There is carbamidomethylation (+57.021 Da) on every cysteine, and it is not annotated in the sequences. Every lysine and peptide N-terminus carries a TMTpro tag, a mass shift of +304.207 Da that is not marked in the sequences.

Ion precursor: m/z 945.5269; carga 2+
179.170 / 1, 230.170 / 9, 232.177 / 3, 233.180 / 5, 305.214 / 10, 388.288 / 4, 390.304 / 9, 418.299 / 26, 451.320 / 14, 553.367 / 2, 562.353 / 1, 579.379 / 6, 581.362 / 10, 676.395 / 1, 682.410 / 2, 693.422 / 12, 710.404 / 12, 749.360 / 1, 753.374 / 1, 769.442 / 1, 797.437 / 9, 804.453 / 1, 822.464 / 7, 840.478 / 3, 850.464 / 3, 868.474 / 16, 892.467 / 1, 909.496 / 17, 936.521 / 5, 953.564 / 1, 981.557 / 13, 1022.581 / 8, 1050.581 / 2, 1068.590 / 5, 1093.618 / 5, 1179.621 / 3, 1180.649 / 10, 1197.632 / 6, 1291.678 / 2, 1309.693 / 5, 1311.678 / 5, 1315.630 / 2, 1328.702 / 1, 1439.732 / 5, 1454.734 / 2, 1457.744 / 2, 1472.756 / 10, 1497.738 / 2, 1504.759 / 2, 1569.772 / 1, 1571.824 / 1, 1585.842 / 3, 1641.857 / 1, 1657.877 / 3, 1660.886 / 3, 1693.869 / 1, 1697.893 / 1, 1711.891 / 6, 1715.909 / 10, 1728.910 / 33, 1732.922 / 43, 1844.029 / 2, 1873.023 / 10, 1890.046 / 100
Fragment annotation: intact tag 305.214 | a1 390.304 | b1 418.299 | y1 451.320 | a2 553.367 | y2-NH3 562.353 | y2 579.379 | b2 581.362 | y3-NH3 676.395 | a3 682.410 | y3 693.422 | b3 710.404 | a4 769.442 | b4 797.437 | y4-H2O 804.453 | y4 822.464 | a5 840.478 | b5-H2O 850.464 | b5 868.474 | y5-NH3 892.467 | y5 909.496 | precursor-H2O++ 936.521 | a6 953.564 | b6 981.557 | y6 1022.581 | b7-H2O 1050.581 | b7 1068.590 | y7 1093.618 | b8-H2O 1179.621 | y8 1180.649 | b8 1197.632 | y9-H2O 1291.678 | y9 1309.693 | b9 1311.678 | b10 1439.732 | y10-H2O 1454.734 | y10 1472.756 | precursor 1890.046
Putative peptide: LYESALSENQK
Confidence in the match: 99%
Chemical formula: C71[13C]14H138N16[15N]4O27 | Matched intensity: 70% | Backbone bonds with an ion: 10 of 10 | Species: Python bivittatus | Residues the ladder does not order: none

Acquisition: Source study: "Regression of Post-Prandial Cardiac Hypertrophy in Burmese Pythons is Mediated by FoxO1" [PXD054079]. The sample derives from Python bivittatus. Recorded for this sample: material: heart ventricle tissue; mixed: pooled feeding timepoints (TMT multiplex). Proteins were proteolysed with trypsin. The instrument in this experiment was Q Exactive HF-X. Where isotope peaks gave a fragment's charge, it was converted to its singly charged m/z.